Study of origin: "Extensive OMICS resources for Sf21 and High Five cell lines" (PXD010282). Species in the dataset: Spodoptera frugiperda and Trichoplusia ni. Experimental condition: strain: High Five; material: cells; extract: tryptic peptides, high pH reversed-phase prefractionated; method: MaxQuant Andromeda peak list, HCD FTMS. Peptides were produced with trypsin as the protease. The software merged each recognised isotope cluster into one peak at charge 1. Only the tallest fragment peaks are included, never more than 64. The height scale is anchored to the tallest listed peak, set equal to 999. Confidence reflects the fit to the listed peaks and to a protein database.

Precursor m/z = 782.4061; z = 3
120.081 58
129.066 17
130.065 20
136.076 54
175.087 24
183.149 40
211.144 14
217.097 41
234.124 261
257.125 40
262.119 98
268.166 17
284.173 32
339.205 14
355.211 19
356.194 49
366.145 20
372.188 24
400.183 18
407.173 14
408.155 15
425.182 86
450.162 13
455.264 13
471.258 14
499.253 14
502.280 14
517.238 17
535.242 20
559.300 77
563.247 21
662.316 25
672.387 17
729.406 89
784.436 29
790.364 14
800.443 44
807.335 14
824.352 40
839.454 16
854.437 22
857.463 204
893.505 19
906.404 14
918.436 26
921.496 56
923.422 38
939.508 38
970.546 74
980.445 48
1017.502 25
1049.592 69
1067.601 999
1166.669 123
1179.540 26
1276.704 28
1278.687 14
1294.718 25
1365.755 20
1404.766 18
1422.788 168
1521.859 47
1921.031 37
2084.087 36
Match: NFYGGN(+0.98)GIVGAQVPLGAGIGFAHK
Confidence in the match: fairly high
Next best: -
PTMs: deamidation on N6 | Error: +0.0 ppm | Intensity explained: 82% | Bond coverage: 17 of 23
Fragment matches:
immonium F 120.081
internal GA 129.066
immonium Y 136.076
internal PL-CO 183.149
internal PL 211.144
a2 234.124
internal GAQ 257.125
b2 262.119
internal PLG 268.166
y2 284.173
internal PLGA 339.205
y3 355.211
internal VGAQ 356.194
b3-H2O 407.173
b3-NH3 408.155
b3 425.182
y4 502.280
y5 559.300
y6 672.387
y7 729.406
y8 800.443
b8-NH3 807.335
b8 824.352
y9 857.463
b9-NH3 906.404
b9 923.422
y10 970.546
b10 980.445
y11 1067.601
y12 1166.669
b12 1179.540
y13 1294.718
y14 1365.755
y15 1422.788
y16 1521.859
y21 1921.031
y22 2084.087